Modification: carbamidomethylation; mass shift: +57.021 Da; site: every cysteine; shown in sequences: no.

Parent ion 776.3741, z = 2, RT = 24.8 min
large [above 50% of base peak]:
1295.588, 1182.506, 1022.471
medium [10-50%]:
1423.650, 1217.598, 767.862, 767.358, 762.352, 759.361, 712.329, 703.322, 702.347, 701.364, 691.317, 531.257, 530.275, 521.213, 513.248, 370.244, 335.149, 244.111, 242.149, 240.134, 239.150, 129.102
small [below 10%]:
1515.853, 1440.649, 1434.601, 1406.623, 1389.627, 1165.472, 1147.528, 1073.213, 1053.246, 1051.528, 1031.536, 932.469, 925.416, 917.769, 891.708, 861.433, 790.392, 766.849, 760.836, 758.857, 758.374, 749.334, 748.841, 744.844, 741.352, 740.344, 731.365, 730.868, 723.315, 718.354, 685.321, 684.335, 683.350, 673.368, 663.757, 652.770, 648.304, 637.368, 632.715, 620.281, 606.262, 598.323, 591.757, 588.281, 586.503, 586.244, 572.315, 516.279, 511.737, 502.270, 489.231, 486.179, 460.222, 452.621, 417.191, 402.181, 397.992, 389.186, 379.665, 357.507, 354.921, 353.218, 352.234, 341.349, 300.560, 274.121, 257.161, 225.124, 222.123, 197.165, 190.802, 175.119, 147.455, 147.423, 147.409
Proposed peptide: KQLCPYAAVGECR, 0.99
Mods: only the fixed ones
Theoretical neutral mass: 1550.7334 Da
Precursor mass error: +0.2 ppm
Matched intensity: 64%
Stretches of unproven order: G10-E11
Peak assignments:
y1	175.119
b2-H2O	239.150
b2-NH3	240.134
int QL	242.149
b2	257.161
int LC	274.121
y2	335.149
b3-H2O	352.234
b3-NH3	353.218
b3	370.244
int QLC	402.181
int PYAAV	502.270
y9^2+	511.737
b4-NH3	513.248
y4	521.213
b4	530.275
y10^2+	591.757
y5	620.281
y11^2+	648.304
y6	691.317
y12-H2O^2+	703.322
y12^2+	712.329
y7	762.352
prec-H2O^2+	767.358
prec-NH3^2+	767.862
b6	790.392
b7	861.433
y8	925.416
b8	932.469
y9	1022.471
b9	1031.536
y10-NH3	1165.472
y10	1182.506
b11	1217.598
y11	1295.588
y12-NH3	1406.623
y12	1423.650

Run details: Sample conditions: run type: standard. Fragmentation was carried out by HCD. Origin: chemical peptide synthesis.